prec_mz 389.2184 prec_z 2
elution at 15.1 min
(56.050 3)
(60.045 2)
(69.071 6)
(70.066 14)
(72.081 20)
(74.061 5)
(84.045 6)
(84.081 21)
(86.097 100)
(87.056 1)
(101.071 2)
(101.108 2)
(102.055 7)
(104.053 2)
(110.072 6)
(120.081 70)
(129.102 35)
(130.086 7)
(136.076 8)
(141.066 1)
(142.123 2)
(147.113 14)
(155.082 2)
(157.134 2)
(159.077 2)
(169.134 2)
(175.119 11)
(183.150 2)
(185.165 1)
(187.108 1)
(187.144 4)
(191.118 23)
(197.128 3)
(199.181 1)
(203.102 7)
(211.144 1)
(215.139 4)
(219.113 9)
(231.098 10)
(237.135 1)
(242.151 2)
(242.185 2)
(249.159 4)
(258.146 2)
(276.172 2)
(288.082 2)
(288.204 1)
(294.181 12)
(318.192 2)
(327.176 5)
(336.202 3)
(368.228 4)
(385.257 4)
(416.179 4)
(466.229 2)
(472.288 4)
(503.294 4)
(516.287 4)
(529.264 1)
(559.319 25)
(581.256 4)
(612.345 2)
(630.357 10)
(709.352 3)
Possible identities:
* FASSPLR (very likely)
Modified residues: none
Formula: C35H56N10O10
Monoisotopic mass: 776.4181 Da
Share of listed intensity explained: 54%
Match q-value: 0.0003
Source protein: Protein transport protein Sec31A (SEC31A, O94979)
Taxon: Homo sapiens
Observed mass: 776.422 Da
Residues the ladder does not order: none
Annotated peaks: {"Imm-L/I": 86.10, "Imm-F": 120.08, "y5": 559.32, "a2": 191.12, "Imm-P": 70.07, "y1": 175.12, "y6": 630.36, "b2": 219.11, "y3": 385.26, "y3-NH3": 368.23, "y4": 472.29, "y6-H2O": 612.35, "internal PL-CO": 183.15, "Imm-S": 60.05, "internal AS": 159.08, "internal PL": 211.14, "internal AS-H2O": 141.07, "y2": 288.20}

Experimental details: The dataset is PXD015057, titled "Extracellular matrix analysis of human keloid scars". Sample organism: Homo sapiens. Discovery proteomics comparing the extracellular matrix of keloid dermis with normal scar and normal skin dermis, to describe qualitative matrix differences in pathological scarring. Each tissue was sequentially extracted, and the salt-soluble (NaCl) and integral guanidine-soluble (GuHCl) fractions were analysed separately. The sample: material: dermis (de-epithelialized skin); extract: 0.5 M sodium chloride (loosely bound ECM fraction). The protein sample was treated with trypsin for digestion. Acquired on Q Exactive.